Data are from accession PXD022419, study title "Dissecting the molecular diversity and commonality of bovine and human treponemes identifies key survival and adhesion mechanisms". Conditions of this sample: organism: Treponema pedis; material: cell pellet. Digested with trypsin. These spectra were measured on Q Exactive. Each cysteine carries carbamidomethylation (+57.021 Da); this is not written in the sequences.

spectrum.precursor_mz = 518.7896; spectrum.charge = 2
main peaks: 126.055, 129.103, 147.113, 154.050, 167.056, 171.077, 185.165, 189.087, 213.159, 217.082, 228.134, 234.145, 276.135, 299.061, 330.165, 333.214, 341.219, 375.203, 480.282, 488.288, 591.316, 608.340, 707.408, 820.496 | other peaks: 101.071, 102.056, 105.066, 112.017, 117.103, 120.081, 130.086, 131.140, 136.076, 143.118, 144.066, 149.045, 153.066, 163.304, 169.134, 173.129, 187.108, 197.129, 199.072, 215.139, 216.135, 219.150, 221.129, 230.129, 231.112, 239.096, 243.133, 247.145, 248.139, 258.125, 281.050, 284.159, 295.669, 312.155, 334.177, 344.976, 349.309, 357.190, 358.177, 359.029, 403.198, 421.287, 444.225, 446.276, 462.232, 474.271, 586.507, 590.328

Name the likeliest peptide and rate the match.
SELVQFVSK (prob. 99%)

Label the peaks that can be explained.
* 189.087 = a2
* 217.082 = b2
* 234.145 = y2
* 707.408 = y6
* 375.203 = internal VQF
* 228.134 = internal VQ
* 341.219 = internal LVQ
* 608.340 = y5
* 480.282 = y4
* 591.316 = y5-NH3
* 333.214 = y3
* 185.165 = internal LV-CO
* 129.103 = y1-H2O
* 820.496 = y7
* 276.135 = internal QF
* 330.165 = b3
* 147.113 = y1
* 488.288 = internal LVQF
* 213.159 = internal LV
* 102.056 = immonium E
* 120.081 = immonium F
* 248.139 = internal QF-CO
* 101.071 = immonium Q
* 590.328 = y5-H2O
* 216.135 = y2-H2O
* 130.086 = y1-NH3
* 219.150 = internal FV-CO
* 474.271 = internal VQFV
* 247.145 = internal FV
* 199.072 = b2-H2O
* 215.139 = internal EL-CO
* 243.133 = internal EL
* 334.177 = internal FVS
* 462.232 = internal QFVS
* 312.155 = b3-H2O
* 187.108 = internal VS
* 295.669 = y5-H2O 2+

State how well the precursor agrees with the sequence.
Theoretical m/z 518.7873; mass error +4.4 ppm.

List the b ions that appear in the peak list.
b2 and b3.

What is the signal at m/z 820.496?
The peak at m/z 820.496 belongs to y7, i.e. the last 7 residues (LVQFVSK), charge 1+.